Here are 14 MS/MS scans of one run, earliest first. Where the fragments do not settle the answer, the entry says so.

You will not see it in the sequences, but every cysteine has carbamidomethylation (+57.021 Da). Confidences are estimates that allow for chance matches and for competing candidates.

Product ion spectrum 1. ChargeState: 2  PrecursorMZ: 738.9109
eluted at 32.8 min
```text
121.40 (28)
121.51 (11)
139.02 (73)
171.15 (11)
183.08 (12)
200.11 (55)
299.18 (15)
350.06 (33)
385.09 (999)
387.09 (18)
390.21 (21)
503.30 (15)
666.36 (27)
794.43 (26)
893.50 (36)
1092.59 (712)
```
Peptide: unassigned

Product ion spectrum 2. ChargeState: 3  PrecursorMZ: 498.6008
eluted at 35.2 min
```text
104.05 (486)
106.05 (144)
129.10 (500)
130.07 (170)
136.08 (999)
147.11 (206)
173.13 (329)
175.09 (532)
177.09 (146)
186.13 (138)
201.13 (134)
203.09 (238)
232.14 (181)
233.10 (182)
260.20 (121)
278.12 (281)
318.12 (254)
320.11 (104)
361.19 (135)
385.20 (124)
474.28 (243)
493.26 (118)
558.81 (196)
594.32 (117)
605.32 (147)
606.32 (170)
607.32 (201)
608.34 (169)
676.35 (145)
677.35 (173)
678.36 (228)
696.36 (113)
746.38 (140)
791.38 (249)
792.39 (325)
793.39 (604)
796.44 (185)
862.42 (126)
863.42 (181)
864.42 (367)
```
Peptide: YNVLEKENNELK at M+1 (probable, 85%)
Fragment ions: y1-H2O at 129.10 | imm(Y) at 136.08 | y1 at 147.11 | y2 at 260.20 | b2 at 278.12 | y8-H2O++ at 493.26 | y9++ at 558.81 | y10++ at 608.34 | y6 at 746.38

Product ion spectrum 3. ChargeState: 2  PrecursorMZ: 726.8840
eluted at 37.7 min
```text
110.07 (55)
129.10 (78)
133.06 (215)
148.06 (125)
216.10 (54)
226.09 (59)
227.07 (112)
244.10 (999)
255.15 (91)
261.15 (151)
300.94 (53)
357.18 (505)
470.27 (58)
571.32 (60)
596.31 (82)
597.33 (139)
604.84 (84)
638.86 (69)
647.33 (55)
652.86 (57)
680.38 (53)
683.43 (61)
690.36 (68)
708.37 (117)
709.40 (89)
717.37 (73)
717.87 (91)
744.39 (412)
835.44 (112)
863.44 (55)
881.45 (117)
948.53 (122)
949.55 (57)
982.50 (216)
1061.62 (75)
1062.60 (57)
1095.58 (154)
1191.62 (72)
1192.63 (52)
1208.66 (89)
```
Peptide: DQLLTHPKEELE at M+1 (confident, 99%)
Fragment ions: imm(H) at 110.07 | y1 at 148.06 | a2 at 216.10 | b2-H2O at 226.09 | b2-NH3 at 227.07 | b2 at 244.10 | y2 at 261.15 | b3 at 357.18 | b4 at 470.27 | b5 at 571.32 | b10++ at 596.31 | int PKEEL at 597.33 | y10++ at 604.84 | y5 at 647.33 | b11++ at 652.86 | a6 at 680.38 | b6-H2O at 690.36 | b6 at 708.37 | p-H2O++ at 717.37 | p-NH3++ at 717.87 | y6 at 744.39 | y7-H2O at 863.44 | y7 at 881.45 | y8 at 982.50 | y9 at 1095.58 | b10 at 1191.62 | y10 at 1208.66

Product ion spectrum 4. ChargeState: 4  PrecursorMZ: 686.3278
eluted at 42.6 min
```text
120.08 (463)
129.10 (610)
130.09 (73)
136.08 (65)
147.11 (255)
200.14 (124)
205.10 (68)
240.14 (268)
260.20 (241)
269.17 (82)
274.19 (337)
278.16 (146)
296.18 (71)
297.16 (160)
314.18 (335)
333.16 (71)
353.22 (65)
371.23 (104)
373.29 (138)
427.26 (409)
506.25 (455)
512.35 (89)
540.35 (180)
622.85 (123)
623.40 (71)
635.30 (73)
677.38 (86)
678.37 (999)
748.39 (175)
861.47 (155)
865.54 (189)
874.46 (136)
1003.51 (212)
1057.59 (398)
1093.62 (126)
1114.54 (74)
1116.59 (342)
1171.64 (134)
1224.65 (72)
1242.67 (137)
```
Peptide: unknown

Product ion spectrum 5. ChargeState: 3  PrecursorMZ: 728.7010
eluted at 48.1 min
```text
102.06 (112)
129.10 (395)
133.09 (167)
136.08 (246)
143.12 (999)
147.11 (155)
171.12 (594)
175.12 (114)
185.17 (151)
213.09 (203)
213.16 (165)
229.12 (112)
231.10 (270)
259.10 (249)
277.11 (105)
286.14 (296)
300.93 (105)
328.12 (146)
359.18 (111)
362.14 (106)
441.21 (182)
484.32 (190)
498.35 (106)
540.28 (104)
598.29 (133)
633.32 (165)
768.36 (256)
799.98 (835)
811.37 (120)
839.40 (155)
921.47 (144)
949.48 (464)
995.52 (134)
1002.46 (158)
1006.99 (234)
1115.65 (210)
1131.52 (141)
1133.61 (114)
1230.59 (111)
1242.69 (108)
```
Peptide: AVDPDIDVKVEYAGSFGDSAK at M+1 (probable, 90%)
Fragment ions: imm(E) at 102.06 | y1-H2O at 129.10 | imm(Y) at 136.08 | a2 at 143.12 | y1 at 147.11 | b2 at 171.12 | int DP at 213.09 | int DI at 229.12 | b3 at 286.14 | int DPD at 328.12 | int DPDI at 441.21 | int PDIDV at 540.28 | y18+++ at 633.32 | y8 at 768.36 | y9 at 839.40 | y18++ at 949.48 | y10 at 1002.46 | y19++ at 1006.99 | y11 at 1131.52 | y12 at 1230.59

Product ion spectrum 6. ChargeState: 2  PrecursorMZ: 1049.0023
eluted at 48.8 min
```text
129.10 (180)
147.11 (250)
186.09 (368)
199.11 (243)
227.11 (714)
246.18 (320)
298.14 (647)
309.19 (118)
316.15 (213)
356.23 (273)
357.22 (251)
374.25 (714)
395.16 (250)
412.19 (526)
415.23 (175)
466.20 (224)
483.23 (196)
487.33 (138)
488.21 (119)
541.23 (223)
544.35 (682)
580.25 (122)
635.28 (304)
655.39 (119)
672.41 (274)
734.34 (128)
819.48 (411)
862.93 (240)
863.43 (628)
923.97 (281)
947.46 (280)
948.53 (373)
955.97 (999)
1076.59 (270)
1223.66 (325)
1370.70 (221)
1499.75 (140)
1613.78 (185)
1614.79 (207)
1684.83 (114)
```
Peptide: ANPEANEM[+15.9949]FQEFQGIQVK at M+1 (confident, 99%)
Fragment ions: y1-H2O at 129.10 | y1 at 147.11 | b2 at 186.09 | int PE-CO at 199.11 | int PE at 227.11 | y2 at 246.18 | int PEA at 298.14 | y3-H2O at 356.23 | y3-NH3 at 357.22 | y3 at 374.25 | b4-NH3 at 395.16 | b4 at 412.19 | b5-NH3 at 466.20 | b5 at 483.23 | y4 at 487.33 | int PEANE at 541.23 | y5 at 544.35 | b6-NH3 at 580.25 | y6-NH3 at 655.39 | y6 at 672.41 | y7 at 819.48 | y16-CH4SO++ at 923.97 | y16-NH3++ at 947.46 | y8 at 948.53 | y16++ at 955.97 | y9 at 1076.59 | y10 at 1223.66 | y11 at 1370.70 | y12 at 1499.75 | y13 at 1613.78 | y13 13C at 1614.79 | y14 at 1684.83

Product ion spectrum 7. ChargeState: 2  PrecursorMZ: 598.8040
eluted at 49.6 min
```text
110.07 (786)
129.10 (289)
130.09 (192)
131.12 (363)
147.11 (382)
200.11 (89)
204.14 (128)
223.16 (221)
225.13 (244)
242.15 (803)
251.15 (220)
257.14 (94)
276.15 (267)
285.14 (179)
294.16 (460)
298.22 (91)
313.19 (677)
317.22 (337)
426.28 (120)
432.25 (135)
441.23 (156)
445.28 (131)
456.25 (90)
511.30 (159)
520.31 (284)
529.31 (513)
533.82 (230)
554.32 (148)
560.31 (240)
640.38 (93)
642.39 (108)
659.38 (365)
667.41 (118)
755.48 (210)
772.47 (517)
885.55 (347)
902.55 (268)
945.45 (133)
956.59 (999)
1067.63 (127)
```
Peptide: no confident match

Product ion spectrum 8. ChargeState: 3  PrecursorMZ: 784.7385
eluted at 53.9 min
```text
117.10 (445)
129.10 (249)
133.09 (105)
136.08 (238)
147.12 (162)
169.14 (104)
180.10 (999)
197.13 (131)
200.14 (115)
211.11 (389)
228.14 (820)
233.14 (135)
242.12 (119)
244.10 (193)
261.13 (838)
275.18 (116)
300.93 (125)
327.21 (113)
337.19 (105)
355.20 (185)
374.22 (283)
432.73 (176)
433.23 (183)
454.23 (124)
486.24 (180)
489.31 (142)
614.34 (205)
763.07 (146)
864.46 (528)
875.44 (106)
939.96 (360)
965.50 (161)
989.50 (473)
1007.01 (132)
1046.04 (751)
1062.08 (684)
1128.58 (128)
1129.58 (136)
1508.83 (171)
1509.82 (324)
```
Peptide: IM[+15.9949]IVEDDETIRDTISDTLQK at M+1 (probable, 90%)
Fragment ions: y1-H2O at 129.10 | y1 at 147.12 | b2-CH4SO at 197.13 | a2 at 233.14 | b2 at 261.13 | y2 at 275.18 | b3 at 374.22 | y4 at 489.31 | p-CH4SO+++ at 763.07 | y15++ at 875.44 | y16++ at 939.96 | y17++ at 989.50 | y18++ at 1046.04

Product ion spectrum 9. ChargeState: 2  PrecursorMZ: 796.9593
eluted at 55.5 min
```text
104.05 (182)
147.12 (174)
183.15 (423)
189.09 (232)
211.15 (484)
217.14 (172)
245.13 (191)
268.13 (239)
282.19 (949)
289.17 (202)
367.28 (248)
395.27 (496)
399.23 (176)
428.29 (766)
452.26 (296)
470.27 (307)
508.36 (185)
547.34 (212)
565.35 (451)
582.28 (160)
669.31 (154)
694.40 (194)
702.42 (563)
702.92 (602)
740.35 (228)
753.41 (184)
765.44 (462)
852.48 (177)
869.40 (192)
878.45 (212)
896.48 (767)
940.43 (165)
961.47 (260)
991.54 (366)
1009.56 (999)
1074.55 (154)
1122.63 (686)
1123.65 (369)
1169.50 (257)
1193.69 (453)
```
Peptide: STPLAILMAEHPALK at M+1 (confident, 99%)
Fragment ions: imm(M) at 104.05 | y1 at 147.12 | int PL-CO at 183.15 | b2 at 189.09 | int PL at 211.15 | int LM-CO at 217.14 | int LM at 245.13 | b3-H2O at 268.13 | int PLA at 282.19 | int PLAI at 395.27 | b4 at 399.23 | y4 at 428.29 | b5-H2O at 452.26 | b5 at 470.27 | int PLAIL at 508.36 | y5 at 565.35 | y6 at 694.40 | y13++ at 702.42 | y13++ 13C at 702.92 | y7 at 765.44 | y8 at 896.48 | y9 at 1009.56 | y11 at 1193.69

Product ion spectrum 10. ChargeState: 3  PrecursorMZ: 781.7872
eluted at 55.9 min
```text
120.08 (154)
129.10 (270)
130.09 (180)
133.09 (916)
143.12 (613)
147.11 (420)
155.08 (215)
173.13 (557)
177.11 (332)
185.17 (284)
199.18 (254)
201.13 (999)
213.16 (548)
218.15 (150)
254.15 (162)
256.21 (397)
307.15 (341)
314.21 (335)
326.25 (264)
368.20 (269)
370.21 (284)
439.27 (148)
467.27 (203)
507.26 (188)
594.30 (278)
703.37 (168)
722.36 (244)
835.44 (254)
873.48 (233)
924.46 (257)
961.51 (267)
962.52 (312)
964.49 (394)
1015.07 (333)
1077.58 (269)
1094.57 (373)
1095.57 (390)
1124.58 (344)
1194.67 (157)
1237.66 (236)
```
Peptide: SIIPSGKPATLSILEIQSTVCK at M+1 (probable, 90%)
Fragment ions: y1-H2O at 129.10 | y1-NH3 at 130.09 | y1 at 147.11 | a2 at 173.13 | b2 at 201.13 | y2 at 307.15 | b3 at 314.21 | int PSGK at 370.21 | int PSGKP at 467.27 | y4 at 507.26 | y5 at 594.30 | y6 at 722.36 | y7 at 835.44 | y8 at 964.49 | y19++ at 1015.07 | y9 at 1077.58

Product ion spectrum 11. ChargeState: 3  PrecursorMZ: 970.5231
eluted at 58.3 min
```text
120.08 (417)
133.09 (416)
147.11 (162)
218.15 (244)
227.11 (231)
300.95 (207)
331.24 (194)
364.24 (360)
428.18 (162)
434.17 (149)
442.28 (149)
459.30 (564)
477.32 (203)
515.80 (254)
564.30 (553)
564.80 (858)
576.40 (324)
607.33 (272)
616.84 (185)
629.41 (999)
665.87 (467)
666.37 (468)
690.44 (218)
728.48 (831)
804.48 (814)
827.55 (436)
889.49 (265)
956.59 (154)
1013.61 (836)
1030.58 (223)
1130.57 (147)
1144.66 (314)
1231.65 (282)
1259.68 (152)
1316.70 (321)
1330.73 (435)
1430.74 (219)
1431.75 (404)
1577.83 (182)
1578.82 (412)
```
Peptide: ILHLVNNPESNVFNGDMGEVVGIQLAK at M+2 (probable, 85%); or ILHLVNNPESNVFN[+0.9840]GDMGEVVGIQLAK at M+1 (unlikely, 10%)
A deamidated peptide is hard to tell from a heavier isotope of the unmodified one.
Fragment ions (first sequence): imm(F) at 120.08 | y1 at 147.11 | y2 at 218.15 | int PE at 227.11 | y3 at 331.24 | b3 at 364.24 | int NPES at 428.18 | int FNGD at 434.17 | y4 at 459.30 | b4 at 477.32 | b9++ at 515.80 | b5 at 576.40 | b11-H2O++ at 607.33 | y6 at 629.41 | b12++ at 665.87 | b12++ 13C at 666.37 | b6 at 690.44 | y7 at 728.48 | b7 at 804.48 | y8 at 827.55 | y9 at 956.59 | y10 at 1013.61 | b9 at 1030.58 | y11 at 1144.66 | b11 at 1231.65 | y12 at 1259.68 | y13 at 1316.70 | b12 at 1330.73 | y14 at 1430.74 | y14 13C at 1431.75 | y15 at 1577.83

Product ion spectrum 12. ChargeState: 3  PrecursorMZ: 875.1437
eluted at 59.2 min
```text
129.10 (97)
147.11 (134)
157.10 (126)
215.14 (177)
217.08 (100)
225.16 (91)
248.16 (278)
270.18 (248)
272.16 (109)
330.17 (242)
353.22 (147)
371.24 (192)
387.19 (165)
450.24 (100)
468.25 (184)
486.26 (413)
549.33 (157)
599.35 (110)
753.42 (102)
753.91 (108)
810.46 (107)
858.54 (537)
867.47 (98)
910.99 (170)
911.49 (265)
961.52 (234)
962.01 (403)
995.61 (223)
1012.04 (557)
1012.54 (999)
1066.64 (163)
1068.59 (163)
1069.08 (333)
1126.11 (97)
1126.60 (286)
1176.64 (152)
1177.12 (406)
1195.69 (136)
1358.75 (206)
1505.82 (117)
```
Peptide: VGITDITTSDLFYEAHPIVTTVTK at M+2 (confident, 99%)
Fragment ions: a2 at 129.10 | y1 at 147.11 | b2 at 157.10 | int IT at 215.14 | int TD at 217.08 | y2 at 248.16 | b3 at 270.18 | int GIT at 272.16 | int ITD at 330.17 | b4-H2O at 353.22 | b4 at 371.24 | int GITD at 387.19 | b5-H2O at 468.25 | b5 at 486.26 | y5 at 549.33 | b6 at 599.35 | y13++ at 753.42 | y13++ 13C at 753.91 | y8 at 858.54 | y15++ at 867.47 | y16++ at 910.99 | y16++ 13C at 911.49 | y17++ at 961.52 | y17++ 13C at 962.01 | y9 at 995.61 | y18++ at 1012.04 | y18++ 13C at 1012.54 | y10 at 1066.64 | y11 at 1195.69 | y12 at 1358.75 | y13 at 1505.82

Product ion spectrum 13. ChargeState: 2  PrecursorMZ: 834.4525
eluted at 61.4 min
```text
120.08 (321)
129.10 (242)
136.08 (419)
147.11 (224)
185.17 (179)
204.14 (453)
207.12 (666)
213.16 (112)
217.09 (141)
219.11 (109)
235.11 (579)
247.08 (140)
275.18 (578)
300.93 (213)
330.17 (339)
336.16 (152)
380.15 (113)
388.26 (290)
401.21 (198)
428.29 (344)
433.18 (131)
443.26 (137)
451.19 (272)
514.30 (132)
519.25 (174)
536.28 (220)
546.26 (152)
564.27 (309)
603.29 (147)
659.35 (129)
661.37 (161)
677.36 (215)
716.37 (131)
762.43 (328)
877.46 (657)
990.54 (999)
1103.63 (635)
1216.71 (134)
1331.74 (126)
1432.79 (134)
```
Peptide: AYTDLLLDTCLLAGK at M+1 (confident, 99%)
Fragment ions: y1-H2O at 129.10 | imm(Y) at 136.08 | y1 at 147.11 | y2 at 204.14 | a2 at 207.12 | int TD at 217.09 | b2 at 235.11 | y3 at 275.18 | int TDL at 330.17 | b3 at 336.16 | int YTD at 380.15 | y4 at 388.26 | b4-H2O at 433.18 | int TDLL at 443.26 | b4 at 451.19 | a5 at 536.28 | b5-H2O at 546.26 | b5 at 564.27 | b6-H2O at 659.35 | y6 at 661.37 | b6 at 677.36 | y7 at 762.43 | y8 at 877.46 | y9 at 990.54 | y10 at 1103.63 | y11 at 1216.71 | y12 at 1331.74 | y13 at 1432.79

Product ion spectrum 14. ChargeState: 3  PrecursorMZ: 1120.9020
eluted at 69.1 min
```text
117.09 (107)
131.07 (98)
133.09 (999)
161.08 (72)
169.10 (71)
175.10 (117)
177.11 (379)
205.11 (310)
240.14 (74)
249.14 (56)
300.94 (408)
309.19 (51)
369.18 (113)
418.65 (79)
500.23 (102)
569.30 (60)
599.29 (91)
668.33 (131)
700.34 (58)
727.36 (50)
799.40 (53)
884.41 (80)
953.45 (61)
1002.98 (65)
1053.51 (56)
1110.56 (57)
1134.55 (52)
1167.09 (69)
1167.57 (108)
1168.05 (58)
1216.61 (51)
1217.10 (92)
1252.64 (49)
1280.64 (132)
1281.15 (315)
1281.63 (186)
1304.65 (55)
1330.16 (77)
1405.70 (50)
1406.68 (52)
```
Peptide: LSPAAEMVGAVNTIVNDDGVLTGHITDGTGFMR at M+2 (probable, 85%)
Fragment ions: b6 at 569.30 | y6 at 668.33 | b7 at 700.34 | b8 at 799.40 | y8 at 884.41 | y18++ at 953.45 | y19++ at 1002.98 | y31+++ at 1053.51 | y10 at 1134.55 | y22++ at 1167.09 | y23++ at 1216.61 | y25++ at 1280.64 | y25++ 13C at 1281.15 | y26++ at 1330.16 | y13 at 1405.70

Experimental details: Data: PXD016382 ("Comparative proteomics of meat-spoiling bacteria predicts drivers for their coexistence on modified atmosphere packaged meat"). Sample details: material: bacterial cells; medium: meat simulation medium; time: exponential growth phase. The proteins were cleaved with trypsin. Acquired on Q Exactive HF-X with HCD.